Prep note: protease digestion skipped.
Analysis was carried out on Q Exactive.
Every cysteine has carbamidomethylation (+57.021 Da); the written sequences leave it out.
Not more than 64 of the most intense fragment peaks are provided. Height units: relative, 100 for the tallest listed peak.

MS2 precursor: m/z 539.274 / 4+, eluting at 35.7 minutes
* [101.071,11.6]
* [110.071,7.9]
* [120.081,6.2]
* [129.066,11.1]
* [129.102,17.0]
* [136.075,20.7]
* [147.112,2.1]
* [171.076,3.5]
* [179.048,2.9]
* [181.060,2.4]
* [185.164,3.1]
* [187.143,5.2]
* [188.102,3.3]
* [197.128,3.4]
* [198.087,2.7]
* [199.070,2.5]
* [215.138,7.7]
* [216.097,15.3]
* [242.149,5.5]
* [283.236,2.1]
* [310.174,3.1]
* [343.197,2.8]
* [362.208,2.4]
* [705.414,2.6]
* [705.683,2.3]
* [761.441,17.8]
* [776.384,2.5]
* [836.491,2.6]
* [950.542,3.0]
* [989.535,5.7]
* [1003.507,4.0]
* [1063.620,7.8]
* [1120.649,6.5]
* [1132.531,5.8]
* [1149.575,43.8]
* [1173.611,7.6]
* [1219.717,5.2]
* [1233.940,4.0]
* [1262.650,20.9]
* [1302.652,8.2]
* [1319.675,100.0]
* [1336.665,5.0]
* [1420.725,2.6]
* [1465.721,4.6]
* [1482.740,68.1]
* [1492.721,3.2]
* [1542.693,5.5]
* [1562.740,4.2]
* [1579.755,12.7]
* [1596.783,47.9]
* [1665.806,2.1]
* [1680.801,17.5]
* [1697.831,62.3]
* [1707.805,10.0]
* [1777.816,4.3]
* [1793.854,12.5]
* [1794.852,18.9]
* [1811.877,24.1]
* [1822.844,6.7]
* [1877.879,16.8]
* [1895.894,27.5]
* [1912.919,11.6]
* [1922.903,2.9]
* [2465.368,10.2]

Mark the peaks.
y6 761.441, y8 +LD 989.535, y9 +C 1149.575, y10 +I 1262.650, y11 +G 1319.675, y12 +Y 1482.740, y13 +N 1596.783, y14 +T 1697.831, y15 +N 1811.877, y16 +T 1912.919, b2 +GA 129.066, b3 +I 242.149, b4 +T 343.197, y11-17 1302.652, y12-17 1465.721, y13-17 1579.755, y14-17 1680.801, y15-18 1793.854, y15-17 1794.852, y16-17 1895.894, a2 101.071, int(IT-28) 187.143, int(TN-28) 188.102, int(IT-18) 197.128, int(TN-18) 198.087, int(IT) 215.138, int(TN) 216.097, immonium Y 136.075

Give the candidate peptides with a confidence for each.
GAITNTNYGICLDSRRSKQ
Estimated probability: 99%
Alternatives: none close

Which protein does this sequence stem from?
Colipase (Clps, Q9CQC2), residues 95 to 113.

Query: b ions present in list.
b2, b3 and b4.

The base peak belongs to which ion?
m/z 1319.675 is labelled y11, which refers to the last 11 residues (GICLDSRRSKQ), charge 1+.